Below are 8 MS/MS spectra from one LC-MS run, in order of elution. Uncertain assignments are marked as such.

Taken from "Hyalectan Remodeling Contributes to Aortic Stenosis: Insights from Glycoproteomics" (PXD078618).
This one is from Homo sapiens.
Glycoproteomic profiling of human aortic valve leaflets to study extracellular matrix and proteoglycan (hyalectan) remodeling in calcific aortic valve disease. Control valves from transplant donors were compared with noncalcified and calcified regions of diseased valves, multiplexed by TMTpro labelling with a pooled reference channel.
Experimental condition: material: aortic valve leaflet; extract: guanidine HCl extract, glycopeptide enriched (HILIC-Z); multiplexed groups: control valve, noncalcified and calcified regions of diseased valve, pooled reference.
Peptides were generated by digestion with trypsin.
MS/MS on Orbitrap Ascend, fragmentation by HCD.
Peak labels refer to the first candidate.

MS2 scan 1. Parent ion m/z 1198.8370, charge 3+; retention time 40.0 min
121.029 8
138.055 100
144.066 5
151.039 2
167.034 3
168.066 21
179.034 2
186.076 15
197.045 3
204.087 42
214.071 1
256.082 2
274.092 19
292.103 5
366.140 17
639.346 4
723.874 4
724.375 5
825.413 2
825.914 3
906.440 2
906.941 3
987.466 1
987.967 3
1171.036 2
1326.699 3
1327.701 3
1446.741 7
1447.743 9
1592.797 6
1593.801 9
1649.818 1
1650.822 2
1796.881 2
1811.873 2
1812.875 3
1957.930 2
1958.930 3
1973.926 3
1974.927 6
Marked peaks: none
Interpretation: unassigned

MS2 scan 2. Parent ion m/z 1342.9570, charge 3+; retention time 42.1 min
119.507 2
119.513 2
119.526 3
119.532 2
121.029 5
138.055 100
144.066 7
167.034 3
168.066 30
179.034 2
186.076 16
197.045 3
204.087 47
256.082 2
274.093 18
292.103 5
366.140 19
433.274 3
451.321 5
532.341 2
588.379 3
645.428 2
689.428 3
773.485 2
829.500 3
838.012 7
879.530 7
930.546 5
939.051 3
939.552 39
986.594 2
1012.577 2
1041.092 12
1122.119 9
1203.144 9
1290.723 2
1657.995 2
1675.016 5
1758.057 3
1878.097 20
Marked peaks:
y(1)	451.321
y(2)	588.379
y(3)	689.428
b(1)	433.274
b(2)	532.341
b(3)	645.428
b(4)	773.485
b(6)	986.594
HexNAc fragment	138.055
HexNAc fragment	144.066
HexNAc-2H2O	168.066
HexNAc-H2O	186.076
HexNAc	204.087
NeuAc-H2O	274.093
NeuAc	292.103
HexHexNAc	366.140
Y0^2	838.012
Y1^2	939.552
Y2^2	1041.092
Y3^2	1122.119
Y4^2	1203.144
Y0	1675.016
Y1	1878.097
Interpretation: (tmtpro)-QVIQN(HexNAc4Hex5Fuc1NeuAc2)VTHK(tmtpro) isolated at M+1
Conf.: fairly high, 90%

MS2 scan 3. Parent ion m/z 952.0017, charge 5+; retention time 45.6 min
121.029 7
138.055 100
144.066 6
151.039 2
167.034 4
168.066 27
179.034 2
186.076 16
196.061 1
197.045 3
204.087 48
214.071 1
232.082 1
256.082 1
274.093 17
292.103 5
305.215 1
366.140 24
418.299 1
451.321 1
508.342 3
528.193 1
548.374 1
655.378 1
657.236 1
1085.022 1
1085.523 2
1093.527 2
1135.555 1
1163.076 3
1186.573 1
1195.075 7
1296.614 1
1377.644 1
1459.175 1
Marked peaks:
y(1)	451.321
y(2)	508.342
y(3)	655.378
b(1)	418.299
HexNAc fragment	138.055
HexNAc fragment	144.066
HexNAc-2H2O	168.066
HexNAc-H2O	186.076
HexNAc	204.087
NeuAc-H2O	274.093
NeuAc	292.103
HexHexNAc	366.140
Hex2HexNAc	528.193
HexHexNAcNeuAc	657.236
Y0^2	1093.527
Y1^2	1195.075
Y2^2	1296.614
Y3^2	1377.644
intact tag	305.215
Interpretation: (tmtpro)-ISEEN(HexNAc5Hex6NeuAc2)ETTC(cam)YM(ox)GK(tmtpro)
Conf.: fairly high, 90%

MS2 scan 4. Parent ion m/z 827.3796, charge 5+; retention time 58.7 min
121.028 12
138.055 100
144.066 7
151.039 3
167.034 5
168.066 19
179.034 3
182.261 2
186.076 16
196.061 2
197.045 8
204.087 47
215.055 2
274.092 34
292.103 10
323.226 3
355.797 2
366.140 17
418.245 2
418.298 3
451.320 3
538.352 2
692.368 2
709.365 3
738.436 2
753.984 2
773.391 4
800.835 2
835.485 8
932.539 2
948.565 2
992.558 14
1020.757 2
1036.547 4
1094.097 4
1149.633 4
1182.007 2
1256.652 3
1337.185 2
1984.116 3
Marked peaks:
y(1)	451.320
y(2)	538.352
y(4)	738.436
y(5)	835.485
y(5)^2	418.245
y(6)	948.565
HexNAc fragment	138.055
HexNAc fragment	144.066
HexNAc-2H2O	168.066
HexNAc-H2O	186.076
HexNAc	204.087
NeuAc-H2O	274.092
NeuAc	292.103
HexHexNAc	366.140
Y1^2	992.558
Y2^2	1094.097
Y5^2	1337.185
Y1	1984.116
Interpretation: (tmtpro)-NETLALPAESK(tmtpro) with an N-glycan of about 2352 Da, composition not settled
Conf.: fairly high, 90%

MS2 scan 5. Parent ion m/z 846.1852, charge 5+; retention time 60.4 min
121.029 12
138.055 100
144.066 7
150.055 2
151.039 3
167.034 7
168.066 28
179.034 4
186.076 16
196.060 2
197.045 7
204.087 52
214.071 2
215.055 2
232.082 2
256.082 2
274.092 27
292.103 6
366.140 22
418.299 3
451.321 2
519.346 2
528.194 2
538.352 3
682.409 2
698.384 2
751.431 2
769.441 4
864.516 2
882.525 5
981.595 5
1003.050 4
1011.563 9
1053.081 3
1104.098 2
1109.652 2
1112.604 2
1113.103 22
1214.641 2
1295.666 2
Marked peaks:
y(1)	451.321
y(2)	538.352
y(3)	698.384
b(1)	418.299
b(2)	519.346
b(3)	682.409
b(4)	769.441
b(5)	882.525
b(6)	981.595
b(7)	1109.652
b(4)-H2O	751.431
b(5)-H2O	864.516
HexNAc fragment	138.055
HexNAc fragment	144.066
HexNAc-2H2O	168.066
HexNAc-H2O	186.076
HexNAc	204.087
NeuAc-H2O	274.092
NeuAc	292.103
HexHexNAc	366.140
Hex2HexNAc	528.194
Y0^2	1011.563
Y1^2	1113.103
Y2^2	1214.641
Y3^2	1295.666
Interpretation: (tmtpro)-ITYSIVQTN(HexNAc4Hex5NeuAc2)C(cam)SK(tmtpro)
Conf.: fairly high, 90%

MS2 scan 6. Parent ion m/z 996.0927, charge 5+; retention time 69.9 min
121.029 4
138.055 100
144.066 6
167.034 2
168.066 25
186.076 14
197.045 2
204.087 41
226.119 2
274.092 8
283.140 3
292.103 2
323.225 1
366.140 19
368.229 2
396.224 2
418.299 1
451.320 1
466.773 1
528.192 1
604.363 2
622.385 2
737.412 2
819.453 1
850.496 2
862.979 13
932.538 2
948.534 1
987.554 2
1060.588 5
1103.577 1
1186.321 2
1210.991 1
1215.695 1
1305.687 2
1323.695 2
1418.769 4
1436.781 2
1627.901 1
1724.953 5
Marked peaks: none
Interpretation: no reliable match

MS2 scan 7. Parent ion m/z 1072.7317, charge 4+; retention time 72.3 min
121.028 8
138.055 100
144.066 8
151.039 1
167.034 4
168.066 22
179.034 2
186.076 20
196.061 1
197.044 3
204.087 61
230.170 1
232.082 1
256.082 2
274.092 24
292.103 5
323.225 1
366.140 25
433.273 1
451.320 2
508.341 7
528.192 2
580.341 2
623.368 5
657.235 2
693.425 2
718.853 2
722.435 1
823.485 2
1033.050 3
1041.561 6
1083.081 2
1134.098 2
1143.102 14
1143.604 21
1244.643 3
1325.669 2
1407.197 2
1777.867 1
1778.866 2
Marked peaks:
y(1)	451.320
y(2)	508.341
y(3)	623.368
y(4)	722.435
y(5)	823.485
b(2)	433.273
b(3)	580.341
b(4)	693.425
b(7)	1041.561
HexNAc fragment	138.055
HexNAc fragment	144.066
HexNAc-2H2O	168.066
HexNAc-H2O	186.076
HexNAc	204.087
NeuAc-H2O	274.092
NeuAc	292.103
HexHexNAc	366.140
Hex2HexNAc	528.192
HexHexNAcNeuAc	657.235
Y1^2	1143.102
Y2^2	1244.643
Y3^2	1325.669
Y1^2 13C	1143.604
Interpretation: (tmtpro)-GAFISN(HexNAc4Hex5NeuAc2)FSMTVDGK(tmtpro) isolated at M+1
Conf.: fairly high, 90%

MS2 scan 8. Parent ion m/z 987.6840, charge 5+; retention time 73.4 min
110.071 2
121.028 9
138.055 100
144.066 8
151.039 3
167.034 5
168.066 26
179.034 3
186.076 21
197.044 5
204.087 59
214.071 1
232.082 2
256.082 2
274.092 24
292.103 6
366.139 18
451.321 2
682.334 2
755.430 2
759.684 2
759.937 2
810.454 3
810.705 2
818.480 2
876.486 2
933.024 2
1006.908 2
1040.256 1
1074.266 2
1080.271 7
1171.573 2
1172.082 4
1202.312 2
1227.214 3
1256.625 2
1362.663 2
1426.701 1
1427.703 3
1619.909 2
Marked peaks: none
Interpretation: no reliable match